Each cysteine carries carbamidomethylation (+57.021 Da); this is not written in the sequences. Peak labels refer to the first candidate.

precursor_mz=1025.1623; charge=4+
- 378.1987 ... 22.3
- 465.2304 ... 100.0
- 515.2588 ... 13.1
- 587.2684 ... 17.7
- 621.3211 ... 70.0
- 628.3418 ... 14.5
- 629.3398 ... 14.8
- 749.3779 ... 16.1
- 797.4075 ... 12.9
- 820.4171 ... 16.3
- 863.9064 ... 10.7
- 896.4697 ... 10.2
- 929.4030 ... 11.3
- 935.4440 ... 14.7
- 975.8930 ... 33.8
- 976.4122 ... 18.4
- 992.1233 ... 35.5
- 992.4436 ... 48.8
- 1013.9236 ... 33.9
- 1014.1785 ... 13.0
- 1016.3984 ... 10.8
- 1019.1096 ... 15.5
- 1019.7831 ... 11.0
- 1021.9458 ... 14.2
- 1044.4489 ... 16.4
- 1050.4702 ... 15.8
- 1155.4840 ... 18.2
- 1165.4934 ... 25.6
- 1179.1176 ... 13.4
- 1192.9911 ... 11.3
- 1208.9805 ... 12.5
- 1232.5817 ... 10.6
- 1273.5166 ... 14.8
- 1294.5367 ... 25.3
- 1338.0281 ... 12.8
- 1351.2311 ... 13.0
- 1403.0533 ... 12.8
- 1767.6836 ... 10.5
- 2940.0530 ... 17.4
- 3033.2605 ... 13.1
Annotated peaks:
- 378.1987: y4
- 465.2304: y5
- 587.2684: b5
- 621.3211: y7
- 749.3779: y8
- 797.4075: b7
- 820.4171: y9
- 863.9064: b15++
- 896.4697: b8
- 935.4440: y10
- 1050.4702: y11
- 1165.4934: y12
- 1208.9805: b21++
- 1273.5166: b22++
- 1294.5367: y13
- 1338.0281: b23++
- 1767.6836: b31++
ID: LQTDEPIVEDVKDDEDDDDDDEEEEDDDAQGVSGSSK
Match probability: 0.90
Runners-up: none in contention
Precursor error: +1.0 ppm
Intensity explained: 50%
Cleavages seen: 17 of 36
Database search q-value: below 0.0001
Order taken from the database: L1-E5, P6-I7, E9-E15, G34-K37

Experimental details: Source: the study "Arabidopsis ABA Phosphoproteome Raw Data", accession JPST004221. The analysed material came from Arabidopsis thaliana. Sample conditions: strain: Col-0; genotype: wild type; material: root; treatment: abscisic acid (ABA); dose: 50 µM; time: 0 min; extract: phosphopeptide enrichment (HAMMOC). For digestion, trypsin was used. The fragmentation method was HCD, and the measurements were made on Q Exactive.